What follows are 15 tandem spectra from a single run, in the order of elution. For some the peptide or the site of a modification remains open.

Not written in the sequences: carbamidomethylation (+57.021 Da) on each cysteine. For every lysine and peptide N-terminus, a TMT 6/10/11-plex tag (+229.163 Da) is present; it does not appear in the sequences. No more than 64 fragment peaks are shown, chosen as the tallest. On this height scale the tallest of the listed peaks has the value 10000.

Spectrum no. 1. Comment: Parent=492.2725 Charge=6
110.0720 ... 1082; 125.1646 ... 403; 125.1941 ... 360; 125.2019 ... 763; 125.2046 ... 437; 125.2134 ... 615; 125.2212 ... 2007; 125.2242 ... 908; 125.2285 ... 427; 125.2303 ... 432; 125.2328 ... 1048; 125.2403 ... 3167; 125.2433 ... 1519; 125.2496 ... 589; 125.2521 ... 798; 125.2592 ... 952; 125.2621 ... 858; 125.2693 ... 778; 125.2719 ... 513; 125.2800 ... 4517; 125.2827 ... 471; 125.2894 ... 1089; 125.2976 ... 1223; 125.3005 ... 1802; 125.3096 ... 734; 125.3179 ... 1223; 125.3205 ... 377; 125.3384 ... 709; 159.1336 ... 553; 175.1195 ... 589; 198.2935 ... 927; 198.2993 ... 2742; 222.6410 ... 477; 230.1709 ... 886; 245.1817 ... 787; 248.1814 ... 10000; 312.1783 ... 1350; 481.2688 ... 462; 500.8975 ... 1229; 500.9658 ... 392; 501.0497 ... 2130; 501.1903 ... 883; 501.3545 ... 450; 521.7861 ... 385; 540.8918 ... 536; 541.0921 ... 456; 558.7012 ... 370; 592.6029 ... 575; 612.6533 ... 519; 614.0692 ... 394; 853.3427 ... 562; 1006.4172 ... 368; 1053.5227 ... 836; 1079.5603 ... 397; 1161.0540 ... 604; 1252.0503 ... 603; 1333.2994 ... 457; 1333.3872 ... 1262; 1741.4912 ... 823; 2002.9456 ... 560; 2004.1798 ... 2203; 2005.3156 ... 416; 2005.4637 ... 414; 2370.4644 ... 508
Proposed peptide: none found

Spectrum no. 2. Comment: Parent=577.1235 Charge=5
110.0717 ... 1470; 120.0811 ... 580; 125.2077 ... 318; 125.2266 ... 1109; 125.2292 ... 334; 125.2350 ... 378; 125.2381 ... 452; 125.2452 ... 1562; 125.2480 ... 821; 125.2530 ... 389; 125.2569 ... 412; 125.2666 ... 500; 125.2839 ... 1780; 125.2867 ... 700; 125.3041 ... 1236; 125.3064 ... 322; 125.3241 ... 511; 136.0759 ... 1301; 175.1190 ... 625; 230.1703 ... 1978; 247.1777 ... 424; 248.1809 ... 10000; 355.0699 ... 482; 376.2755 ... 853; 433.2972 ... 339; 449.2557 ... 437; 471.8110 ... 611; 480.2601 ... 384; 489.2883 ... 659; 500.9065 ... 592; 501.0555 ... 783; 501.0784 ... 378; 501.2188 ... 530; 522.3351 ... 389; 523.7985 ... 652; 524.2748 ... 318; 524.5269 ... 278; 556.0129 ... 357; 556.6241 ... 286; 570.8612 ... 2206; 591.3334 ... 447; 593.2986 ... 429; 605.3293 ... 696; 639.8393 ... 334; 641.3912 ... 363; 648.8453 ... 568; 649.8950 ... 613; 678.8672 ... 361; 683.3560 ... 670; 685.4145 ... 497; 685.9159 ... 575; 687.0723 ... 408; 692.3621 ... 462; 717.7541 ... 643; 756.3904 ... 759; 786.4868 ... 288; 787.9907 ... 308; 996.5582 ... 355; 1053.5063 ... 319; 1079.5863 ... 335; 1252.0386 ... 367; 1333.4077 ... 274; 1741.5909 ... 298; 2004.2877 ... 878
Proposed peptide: no confident match

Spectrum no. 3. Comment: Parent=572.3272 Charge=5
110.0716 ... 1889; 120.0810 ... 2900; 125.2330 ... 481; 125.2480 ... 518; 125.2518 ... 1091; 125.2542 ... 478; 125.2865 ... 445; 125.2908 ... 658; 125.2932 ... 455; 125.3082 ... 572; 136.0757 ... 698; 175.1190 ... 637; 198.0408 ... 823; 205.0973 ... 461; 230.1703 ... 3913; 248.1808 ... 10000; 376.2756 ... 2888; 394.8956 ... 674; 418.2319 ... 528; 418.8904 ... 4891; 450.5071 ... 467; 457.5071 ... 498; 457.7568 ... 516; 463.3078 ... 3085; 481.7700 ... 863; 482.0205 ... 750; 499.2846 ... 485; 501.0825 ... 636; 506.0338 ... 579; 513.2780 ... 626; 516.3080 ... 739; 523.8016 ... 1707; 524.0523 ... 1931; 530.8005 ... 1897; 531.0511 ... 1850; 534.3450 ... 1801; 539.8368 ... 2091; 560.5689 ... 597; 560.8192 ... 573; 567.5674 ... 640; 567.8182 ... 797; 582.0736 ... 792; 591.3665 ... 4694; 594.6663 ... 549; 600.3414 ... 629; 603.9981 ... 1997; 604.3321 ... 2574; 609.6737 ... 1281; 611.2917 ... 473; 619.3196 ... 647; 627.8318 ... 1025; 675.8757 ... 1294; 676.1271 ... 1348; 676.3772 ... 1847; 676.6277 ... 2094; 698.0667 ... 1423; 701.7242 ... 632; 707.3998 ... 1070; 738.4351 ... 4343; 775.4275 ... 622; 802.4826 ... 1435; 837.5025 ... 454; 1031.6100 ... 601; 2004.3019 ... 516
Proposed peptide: RPSGQMRPDQSKPPVFGASK
Confidence in the match: high, 90%
Theoretical neutral mass: 2856.6001 Da; Protein: Fumarylacetoacetase (FAH, A0A8C5ASQ3); Position in protein: 203-222; Organism: Gadus morhua
Matched peaks:
  376.2756 y1 +K
  463.3078 y2 +S
  534.3450 y3 +A
  591.3665 y4 +G
  738.4351 y5 +F
  837.5025 y6 +V
  1031.6100 y8 +PP
  516.3080 y8^2+
  802.4826 y11^2+ +QSK
  701.7242 y15^3+
  627.8318 b9^2+
  418.8904 b9^3+
  609.6737 b12^3+ +QSK
  707.3998 b15^3+ +PPV
  775.4275 b17^3+ +FG
  513.2780 b7-NH3^2+
  619.3196 b9-NH3^2+
  120.0810 imm(F)
  230.1703 intact tag

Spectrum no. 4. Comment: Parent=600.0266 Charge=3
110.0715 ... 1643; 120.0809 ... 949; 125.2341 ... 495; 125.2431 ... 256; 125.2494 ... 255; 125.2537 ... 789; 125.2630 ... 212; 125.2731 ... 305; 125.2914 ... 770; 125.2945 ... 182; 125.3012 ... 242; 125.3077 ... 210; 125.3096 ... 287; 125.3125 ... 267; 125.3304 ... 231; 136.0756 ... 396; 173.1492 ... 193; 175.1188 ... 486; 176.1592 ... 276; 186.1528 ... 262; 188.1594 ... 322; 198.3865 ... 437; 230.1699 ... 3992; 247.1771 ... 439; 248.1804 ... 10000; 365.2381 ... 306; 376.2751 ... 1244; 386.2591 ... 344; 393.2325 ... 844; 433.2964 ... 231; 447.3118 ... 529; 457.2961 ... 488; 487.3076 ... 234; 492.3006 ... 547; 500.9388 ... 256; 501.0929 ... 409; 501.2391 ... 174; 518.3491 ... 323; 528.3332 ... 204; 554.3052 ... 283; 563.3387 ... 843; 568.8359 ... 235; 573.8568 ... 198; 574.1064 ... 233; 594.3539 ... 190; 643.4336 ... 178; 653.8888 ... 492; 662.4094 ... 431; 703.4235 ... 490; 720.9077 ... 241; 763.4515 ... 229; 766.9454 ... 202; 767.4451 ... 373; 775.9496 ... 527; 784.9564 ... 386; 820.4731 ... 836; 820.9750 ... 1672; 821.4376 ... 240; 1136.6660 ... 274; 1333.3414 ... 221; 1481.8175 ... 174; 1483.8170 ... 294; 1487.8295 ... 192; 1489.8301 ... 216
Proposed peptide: no reliable match

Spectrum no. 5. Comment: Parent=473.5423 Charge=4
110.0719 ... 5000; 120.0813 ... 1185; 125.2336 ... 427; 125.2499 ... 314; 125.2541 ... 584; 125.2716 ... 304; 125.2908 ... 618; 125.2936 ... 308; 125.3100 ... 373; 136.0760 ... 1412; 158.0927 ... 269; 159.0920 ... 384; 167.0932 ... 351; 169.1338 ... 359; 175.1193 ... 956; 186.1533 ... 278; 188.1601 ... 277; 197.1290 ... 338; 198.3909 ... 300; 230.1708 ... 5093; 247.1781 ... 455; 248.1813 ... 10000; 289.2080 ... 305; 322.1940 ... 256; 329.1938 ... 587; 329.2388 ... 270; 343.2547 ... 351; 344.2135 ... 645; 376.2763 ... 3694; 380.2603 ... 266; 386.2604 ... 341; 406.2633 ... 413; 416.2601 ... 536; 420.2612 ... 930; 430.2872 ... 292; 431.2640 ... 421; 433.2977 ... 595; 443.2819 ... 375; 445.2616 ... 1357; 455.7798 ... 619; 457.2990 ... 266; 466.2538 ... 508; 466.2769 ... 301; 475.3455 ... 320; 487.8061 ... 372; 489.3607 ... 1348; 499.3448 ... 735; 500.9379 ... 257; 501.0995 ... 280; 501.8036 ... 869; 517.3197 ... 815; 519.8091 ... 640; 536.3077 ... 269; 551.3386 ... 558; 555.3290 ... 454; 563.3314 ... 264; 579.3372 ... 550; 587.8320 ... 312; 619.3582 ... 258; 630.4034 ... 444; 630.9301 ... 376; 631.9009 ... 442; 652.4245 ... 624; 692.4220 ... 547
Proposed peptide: no reliable match

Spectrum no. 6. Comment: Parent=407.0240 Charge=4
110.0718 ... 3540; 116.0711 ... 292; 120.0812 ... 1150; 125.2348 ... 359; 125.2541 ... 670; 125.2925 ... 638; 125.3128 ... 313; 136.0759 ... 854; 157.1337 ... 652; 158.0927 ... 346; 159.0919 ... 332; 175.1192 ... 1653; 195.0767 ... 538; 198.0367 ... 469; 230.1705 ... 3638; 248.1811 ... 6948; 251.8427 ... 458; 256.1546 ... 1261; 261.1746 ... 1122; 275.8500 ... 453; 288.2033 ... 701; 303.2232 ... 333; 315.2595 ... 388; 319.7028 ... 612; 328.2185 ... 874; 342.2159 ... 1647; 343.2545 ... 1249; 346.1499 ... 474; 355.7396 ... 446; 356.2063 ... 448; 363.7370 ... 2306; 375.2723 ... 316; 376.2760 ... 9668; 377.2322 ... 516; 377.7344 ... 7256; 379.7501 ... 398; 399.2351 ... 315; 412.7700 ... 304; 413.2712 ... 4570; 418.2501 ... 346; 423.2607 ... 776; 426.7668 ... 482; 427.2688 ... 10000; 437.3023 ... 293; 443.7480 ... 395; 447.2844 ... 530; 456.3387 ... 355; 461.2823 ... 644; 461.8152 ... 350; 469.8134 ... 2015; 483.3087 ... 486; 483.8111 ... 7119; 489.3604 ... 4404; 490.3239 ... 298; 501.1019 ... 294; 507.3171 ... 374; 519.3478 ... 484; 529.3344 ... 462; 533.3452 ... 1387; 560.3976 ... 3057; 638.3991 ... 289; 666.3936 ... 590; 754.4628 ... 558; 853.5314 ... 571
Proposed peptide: not identified

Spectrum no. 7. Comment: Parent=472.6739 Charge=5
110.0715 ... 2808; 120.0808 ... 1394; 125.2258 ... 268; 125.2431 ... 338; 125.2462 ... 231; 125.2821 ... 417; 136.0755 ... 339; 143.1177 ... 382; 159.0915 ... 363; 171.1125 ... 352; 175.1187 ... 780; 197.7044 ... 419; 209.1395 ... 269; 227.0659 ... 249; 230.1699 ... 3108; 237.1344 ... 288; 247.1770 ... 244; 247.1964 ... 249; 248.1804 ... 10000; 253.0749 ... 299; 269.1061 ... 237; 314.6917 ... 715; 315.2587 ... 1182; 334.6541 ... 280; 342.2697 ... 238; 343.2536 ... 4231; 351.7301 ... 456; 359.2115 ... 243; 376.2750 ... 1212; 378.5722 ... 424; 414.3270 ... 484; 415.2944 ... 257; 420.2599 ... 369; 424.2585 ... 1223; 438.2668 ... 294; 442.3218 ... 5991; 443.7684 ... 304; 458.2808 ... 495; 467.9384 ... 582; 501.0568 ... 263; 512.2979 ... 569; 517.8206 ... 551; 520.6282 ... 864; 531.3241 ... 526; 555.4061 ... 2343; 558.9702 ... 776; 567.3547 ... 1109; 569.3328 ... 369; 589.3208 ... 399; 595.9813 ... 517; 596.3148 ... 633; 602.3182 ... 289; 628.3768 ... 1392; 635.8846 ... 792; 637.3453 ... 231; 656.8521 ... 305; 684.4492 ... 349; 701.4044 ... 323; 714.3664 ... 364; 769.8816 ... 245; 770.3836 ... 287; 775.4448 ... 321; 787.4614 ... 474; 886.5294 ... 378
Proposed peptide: no confident match

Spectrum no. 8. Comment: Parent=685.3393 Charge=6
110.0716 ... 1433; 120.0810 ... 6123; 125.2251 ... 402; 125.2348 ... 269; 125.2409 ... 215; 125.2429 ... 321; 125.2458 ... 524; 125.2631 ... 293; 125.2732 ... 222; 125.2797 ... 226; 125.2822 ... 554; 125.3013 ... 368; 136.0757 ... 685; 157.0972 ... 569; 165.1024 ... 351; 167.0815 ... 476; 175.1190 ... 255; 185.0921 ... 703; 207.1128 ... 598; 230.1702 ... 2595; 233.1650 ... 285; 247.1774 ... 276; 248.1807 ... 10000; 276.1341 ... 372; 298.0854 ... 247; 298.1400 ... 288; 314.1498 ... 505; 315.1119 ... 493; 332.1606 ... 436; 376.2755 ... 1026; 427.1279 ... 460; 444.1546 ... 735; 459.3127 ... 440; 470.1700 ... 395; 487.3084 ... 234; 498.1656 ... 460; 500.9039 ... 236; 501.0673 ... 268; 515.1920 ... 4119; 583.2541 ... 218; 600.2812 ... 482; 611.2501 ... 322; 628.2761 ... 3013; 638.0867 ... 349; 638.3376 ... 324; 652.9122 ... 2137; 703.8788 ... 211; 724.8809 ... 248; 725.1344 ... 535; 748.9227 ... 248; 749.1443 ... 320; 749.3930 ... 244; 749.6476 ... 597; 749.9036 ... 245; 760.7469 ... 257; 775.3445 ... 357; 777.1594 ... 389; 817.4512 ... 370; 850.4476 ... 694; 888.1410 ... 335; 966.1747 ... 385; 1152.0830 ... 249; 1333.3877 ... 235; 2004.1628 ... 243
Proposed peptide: no peptide assigned

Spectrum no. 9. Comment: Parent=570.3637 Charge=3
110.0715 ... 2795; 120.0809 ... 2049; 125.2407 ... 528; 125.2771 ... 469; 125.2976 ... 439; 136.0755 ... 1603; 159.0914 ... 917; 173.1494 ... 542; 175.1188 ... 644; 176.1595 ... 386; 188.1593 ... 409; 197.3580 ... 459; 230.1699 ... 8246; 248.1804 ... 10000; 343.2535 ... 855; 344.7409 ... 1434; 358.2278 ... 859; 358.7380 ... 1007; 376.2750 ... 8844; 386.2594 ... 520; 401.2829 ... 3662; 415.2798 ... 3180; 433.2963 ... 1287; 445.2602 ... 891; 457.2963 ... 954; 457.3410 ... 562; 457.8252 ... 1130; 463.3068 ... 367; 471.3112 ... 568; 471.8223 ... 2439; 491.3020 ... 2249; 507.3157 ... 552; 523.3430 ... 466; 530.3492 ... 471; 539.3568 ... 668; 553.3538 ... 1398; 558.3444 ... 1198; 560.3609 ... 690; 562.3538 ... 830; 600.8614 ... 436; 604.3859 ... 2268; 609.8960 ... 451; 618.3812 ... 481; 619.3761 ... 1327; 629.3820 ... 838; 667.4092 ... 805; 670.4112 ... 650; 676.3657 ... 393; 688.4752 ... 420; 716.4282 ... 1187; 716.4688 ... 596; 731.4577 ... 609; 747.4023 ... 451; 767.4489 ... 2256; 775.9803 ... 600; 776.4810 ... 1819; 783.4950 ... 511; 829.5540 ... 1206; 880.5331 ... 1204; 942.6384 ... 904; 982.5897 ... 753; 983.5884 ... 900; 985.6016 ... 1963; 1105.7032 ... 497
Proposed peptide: LKELYIDK
Confidence in the match: low, 40%
Not ruled out: LKLEYIDK [very low, 30%]
The order of two neighbouring residues is in doubt.
Matched peaks (first sequence):
  376.2750 y1 +K
  491.3020 y2 +D
  604.3859 y3 +I
  767.4489 y4 +Y
  880.5331 y5 +L
  343.2535 b1 +L
  829.5540 b3 +KE
  415.2798 b3^2+
  942.6384 b4 +L
  471.8223 b4^2+
  1105.7032 b5 +Y
  553.3538 b5^2+
  609.8960 b6^2+ +I
  667.4092 b7^2+ +D
  463.3068 b4-NH3^2+
  136.0755 imm(Y)
  230.1699 intact tag

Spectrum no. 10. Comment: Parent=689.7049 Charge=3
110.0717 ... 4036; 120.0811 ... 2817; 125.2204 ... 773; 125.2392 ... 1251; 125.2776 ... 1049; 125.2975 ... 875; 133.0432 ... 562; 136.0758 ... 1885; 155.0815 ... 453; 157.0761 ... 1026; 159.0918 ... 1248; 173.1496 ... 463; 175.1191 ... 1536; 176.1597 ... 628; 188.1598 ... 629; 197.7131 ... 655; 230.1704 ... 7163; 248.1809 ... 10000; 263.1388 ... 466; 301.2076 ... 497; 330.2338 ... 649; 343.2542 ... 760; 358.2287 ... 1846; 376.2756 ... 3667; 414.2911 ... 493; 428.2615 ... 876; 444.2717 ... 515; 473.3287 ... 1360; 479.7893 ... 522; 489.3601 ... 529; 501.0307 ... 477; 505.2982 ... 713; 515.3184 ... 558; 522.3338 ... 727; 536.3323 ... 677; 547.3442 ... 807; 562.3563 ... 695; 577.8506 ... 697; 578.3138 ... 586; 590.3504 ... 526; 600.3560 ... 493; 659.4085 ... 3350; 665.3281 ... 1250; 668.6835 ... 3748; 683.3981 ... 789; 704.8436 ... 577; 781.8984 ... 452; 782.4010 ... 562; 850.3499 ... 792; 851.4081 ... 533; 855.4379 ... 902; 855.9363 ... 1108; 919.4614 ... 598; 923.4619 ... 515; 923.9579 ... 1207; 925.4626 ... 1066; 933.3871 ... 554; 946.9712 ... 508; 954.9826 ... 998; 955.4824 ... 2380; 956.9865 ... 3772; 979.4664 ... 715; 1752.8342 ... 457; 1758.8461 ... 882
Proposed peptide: QFCWQCLRPWK
Confidence in the match: high, 85%
Theoretical neutral mass: 2066.0748 Da
Matched peaks:
  376.2756 y1 +K
  562.3563 y2 +W
  659.4085 y3 +P
  781.8984 y9^2+
  855.4379 y10^2+ +F
  358.2287 b1 +Q
  505.2982 b2 +F
  665.3281 b3 +C
  851.4081 b4 +W
  979.4664 b5 +Q
  704.8436 b8^2+ +CLR
  330.2338 a1
  120.0811 imm(F)
  133.0432 imm(C(cam))
  159.0918 imm(W)
  230.1704 intact tag
  782.4010 y9^2+ iso1
  855.9363 y10^2+ iso1

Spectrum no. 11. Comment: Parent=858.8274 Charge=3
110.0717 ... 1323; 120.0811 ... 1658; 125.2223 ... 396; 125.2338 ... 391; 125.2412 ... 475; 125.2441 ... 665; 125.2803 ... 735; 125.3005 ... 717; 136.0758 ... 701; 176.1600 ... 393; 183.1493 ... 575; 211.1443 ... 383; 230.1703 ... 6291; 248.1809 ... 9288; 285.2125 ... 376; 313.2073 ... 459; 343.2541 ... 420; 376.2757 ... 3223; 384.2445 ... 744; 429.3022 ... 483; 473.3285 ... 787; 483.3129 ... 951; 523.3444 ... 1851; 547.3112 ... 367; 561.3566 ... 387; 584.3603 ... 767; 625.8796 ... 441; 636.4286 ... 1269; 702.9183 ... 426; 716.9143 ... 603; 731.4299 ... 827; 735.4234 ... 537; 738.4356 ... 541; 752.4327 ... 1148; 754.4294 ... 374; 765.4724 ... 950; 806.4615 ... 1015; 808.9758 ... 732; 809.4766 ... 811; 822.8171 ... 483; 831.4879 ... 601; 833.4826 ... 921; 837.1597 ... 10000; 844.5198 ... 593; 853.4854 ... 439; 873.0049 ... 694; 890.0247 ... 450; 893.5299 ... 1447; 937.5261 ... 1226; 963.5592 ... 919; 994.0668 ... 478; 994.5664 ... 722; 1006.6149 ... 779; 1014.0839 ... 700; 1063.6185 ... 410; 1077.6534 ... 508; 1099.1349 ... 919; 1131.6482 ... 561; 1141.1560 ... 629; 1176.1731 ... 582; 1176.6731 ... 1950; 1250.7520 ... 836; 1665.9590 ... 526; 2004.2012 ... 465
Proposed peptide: not identified

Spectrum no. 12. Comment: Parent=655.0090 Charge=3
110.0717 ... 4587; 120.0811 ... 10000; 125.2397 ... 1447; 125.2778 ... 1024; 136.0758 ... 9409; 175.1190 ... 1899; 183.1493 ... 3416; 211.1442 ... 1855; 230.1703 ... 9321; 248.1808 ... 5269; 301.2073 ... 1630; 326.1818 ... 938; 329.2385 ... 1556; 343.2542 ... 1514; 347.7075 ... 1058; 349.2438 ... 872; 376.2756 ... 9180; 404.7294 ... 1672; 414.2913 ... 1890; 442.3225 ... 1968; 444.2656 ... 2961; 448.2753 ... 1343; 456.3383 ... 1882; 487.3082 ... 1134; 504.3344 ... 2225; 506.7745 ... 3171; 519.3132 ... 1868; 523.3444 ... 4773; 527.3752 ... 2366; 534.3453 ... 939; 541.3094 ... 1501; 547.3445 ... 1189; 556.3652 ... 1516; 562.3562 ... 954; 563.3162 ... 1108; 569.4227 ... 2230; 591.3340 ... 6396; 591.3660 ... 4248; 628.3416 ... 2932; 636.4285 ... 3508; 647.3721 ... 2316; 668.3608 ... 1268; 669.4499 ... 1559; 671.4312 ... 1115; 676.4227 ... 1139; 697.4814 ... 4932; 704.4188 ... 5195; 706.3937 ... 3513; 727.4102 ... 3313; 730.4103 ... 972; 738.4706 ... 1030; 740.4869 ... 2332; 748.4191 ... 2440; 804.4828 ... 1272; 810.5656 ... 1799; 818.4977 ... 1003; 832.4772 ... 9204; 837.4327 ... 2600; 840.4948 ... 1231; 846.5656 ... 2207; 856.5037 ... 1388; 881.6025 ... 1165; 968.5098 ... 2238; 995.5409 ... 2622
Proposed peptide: VDFLQYMMDSQK
Confidence in the match: very high, 99%
Theoretical neutral mass: 1961.9997 Da; Protein: Cytochrome P450 3A (FOXK1, A0A8C4Z7K3); Position in protein: 271-282; Organism: Gadus morhua
Matched peaks:
  376.2756 y1 +K
  504.3344 y2 +Q
  591.3660 y3 +S
  706.3937 y4 +D
  837.4327 y5 +M
  329.2385 b1 +V
  444.2656 b2 +D
  591.3340 b3 +F
  704.4188 b4 +L
  832.4772 b5 +Q
  995.5409 b6 +Y
  487.3082 y2-NH3
  676.4227 a4
  804.4828 a5
  120.0811 imm(F)
  136.0758 imm(Y)
  230.1703 intact tag

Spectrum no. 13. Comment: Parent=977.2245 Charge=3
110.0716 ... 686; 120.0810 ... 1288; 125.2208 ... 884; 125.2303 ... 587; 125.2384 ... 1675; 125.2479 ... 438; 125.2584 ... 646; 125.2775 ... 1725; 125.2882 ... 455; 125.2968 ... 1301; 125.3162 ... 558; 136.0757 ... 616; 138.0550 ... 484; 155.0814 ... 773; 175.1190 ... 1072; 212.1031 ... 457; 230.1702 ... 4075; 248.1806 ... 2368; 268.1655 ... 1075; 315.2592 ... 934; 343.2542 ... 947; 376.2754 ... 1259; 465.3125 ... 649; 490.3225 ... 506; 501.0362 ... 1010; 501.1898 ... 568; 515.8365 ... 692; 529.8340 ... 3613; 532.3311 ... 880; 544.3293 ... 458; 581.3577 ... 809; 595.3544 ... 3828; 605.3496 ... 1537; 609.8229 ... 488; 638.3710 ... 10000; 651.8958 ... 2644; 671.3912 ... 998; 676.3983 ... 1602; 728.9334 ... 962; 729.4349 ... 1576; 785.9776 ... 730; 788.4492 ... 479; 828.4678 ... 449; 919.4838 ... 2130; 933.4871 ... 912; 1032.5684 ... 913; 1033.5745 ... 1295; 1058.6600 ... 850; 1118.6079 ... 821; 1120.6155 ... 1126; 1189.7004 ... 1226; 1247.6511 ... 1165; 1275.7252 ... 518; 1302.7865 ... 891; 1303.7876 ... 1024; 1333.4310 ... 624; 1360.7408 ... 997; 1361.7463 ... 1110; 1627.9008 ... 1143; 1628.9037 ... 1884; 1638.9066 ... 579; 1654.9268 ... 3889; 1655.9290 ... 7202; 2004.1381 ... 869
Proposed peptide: IFDTKPDPPVNTLLSQLAAQFR
Confidence in the match: high, 90%
Theoretical neutral mass: 2928.6479 Da
Matched peaks:
  175.1190 y1 +R
  1033.5745 y9
  1361.7463 y12 +NTL
  1654.9268 y15 +PPV
  343.2542 b1 +I
  490.3225 b2 +F
  605.3496 b3 +D
  532.3311 b5^2+ +TK
  1275.7252 b7 +PD
  638.3710 b7^2+
  315.2592 a1
  671.3912 int(DTKP)
  120.0810 imm(F)
  230.1702 intact tag
  1655.9290 y15 iso1

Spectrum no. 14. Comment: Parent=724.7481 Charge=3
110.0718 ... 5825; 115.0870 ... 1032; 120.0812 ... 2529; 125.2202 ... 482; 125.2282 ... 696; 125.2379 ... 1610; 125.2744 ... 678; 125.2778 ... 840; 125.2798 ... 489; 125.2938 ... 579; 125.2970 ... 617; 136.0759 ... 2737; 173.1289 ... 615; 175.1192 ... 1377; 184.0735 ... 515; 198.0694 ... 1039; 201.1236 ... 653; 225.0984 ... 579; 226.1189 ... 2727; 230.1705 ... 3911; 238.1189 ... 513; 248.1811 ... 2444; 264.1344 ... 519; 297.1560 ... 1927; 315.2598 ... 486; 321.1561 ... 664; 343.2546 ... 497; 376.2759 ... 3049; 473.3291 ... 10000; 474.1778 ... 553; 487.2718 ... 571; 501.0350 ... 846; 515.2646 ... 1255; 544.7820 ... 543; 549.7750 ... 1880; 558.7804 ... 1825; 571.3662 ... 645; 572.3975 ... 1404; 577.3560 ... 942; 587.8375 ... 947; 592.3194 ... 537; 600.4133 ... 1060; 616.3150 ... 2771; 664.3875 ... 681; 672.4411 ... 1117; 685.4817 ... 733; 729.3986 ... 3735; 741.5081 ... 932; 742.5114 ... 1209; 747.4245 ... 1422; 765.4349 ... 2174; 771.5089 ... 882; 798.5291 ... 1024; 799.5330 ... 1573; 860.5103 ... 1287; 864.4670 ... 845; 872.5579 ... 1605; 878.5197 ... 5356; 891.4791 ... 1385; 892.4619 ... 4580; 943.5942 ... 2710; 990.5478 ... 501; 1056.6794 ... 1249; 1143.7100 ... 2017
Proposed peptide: EQELYHSIATVASLLLR
Confidence in the match: very high, 99%
Theoretical neutral mass: 2171.2153 Da; Protein: TBC1 domain family member 9B (tbc1d9b, A0A8C5CSX5); Position in protein: 1031-1047; Organism: Gadus morhua
Matched peaks:
  175.1192 y1 +R
  672.4411 y6
  771.5089 y7 +V
  872.5579 y8 +T
  943.5942 y9 +A
  1056.6794 y10 +I
  1143.7100 y11 +S
  487.2718 b2 +EQ
  616.3150 b3 +E
  729.3986 b4 +L
  892.4619 b5 +Y
  515.2646 b6^2+ +H
  558.7804 b7^2+ +S
  549.7750 b7-H2O^2+
  990.5478 b16-H2O^2+
  864.4670 a5
  110.0718 imm(H)
  136.0759 imm(Y)
  230.1705 intact tag

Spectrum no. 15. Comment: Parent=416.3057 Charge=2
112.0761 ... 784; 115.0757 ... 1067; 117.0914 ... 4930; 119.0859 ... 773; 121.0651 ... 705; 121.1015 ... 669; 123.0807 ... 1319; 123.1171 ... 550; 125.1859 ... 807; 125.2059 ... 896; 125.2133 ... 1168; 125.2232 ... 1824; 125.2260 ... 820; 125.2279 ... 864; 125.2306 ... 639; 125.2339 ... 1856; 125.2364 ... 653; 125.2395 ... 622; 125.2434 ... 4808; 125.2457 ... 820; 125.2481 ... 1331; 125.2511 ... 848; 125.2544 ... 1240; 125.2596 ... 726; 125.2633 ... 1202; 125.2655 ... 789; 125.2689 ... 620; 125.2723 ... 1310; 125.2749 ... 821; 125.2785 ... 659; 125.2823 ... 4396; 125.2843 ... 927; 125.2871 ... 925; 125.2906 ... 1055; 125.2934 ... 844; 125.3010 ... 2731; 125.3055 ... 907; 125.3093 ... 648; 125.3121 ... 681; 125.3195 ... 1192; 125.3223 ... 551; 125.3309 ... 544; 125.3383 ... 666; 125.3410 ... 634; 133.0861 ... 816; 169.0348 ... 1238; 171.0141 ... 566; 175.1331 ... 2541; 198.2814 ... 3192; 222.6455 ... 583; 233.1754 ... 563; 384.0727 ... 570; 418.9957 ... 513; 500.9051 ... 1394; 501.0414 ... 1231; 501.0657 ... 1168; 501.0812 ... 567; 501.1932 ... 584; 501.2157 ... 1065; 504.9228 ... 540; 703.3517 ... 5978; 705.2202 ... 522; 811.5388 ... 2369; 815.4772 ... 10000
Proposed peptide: unidentified

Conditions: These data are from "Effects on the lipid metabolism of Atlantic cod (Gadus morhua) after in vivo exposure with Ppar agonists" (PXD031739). The sample was sourced from Gadus morhua. Digestion: trypsin. Fragmentation was carried out by HCD, with Q Exactive as the instrument.